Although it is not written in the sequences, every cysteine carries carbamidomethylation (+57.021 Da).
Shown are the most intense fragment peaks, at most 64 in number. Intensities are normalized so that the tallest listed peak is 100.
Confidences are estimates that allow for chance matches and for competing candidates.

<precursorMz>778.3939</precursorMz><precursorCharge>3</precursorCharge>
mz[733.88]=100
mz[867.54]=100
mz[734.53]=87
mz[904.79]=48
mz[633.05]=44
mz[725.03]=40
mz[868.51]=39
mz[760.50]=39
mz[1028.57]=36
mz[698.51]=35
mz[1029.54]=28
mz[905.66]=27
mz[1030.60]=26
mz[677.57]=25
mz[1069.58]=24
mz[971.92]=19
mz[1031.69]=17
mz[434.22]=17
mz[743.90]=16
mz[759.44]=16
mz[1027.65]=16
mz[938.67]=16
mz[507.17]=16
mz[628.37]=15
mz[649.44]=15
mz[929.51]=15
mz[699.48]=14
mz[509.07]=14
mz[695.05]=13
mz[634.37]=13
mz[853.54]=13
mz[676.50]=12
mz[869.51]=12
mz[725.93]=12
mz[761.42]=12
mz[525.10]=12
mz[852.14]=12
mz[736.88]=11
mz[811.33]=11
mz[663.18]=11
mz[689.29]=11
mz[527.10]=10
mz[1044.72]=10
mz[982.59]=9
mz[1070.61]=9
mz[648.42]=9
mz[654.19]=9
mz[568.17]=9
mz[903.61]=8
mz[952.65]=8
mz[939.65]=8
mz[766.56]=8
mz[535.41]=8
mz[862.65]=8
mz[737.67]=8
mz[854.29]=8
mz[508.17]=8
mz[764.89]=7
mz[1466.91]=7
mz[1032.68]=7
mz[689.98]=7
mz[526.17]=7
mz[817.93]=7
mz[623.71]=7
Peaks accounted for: b18^2+ at 733.88, y9 at 867.54, y14^2+ at 633.05, b18-H2O^2+ at 725.03, y9 isotope at 868.51, b17^2+ at 698.51, b13 at 1069.58, y26^3+ at 759.44, y10 at 938.67, y6 at 628.37, y7 at 699.48, b15^2+ at 634.37, b21^2+ at 853.54, y15^2+ at 676.50, b25^2+ at 1044.72, b12 at 982.59, b13 isotope at 1070.61, y10 isotope at 939.65, b13^2+ at 535.41, b18 at 1466.91, b20^2+ at 817.93
Best match: GGSAGRPAAEGASPTGAAPAAPEGVVK [99%]
Modified residues: none; Elemental formula: C98H161N31O35; Monoisotopic mass: 2332.1771 Da; Precursor error: -7.4 ppm; Explained intensity: 43%; Cleavages seen: 9 of 26; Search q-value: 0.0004; Protein: PPM-type phosphatase domain-containing protein (CHLRE_03g201400v5, A0A2K3DZC7); Protein positions: 926-952; Protein's organism: Chlamydomonas reinhardtii; Precursor neutral mass: 2332.160 Da; Residues whose order the peaks leave open: G2-A12, P14-T15, G16-A17, P19-A20, P22-V25, V26-K27

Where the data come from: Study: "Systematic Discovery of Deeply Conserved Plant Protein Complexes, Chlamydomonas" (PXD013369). Organism(s): Chlamydomonas reinhardtii. Enzymatic digestion was performed using trypsin. Fragment masses are of low resolution, good to about 0.5 m/z.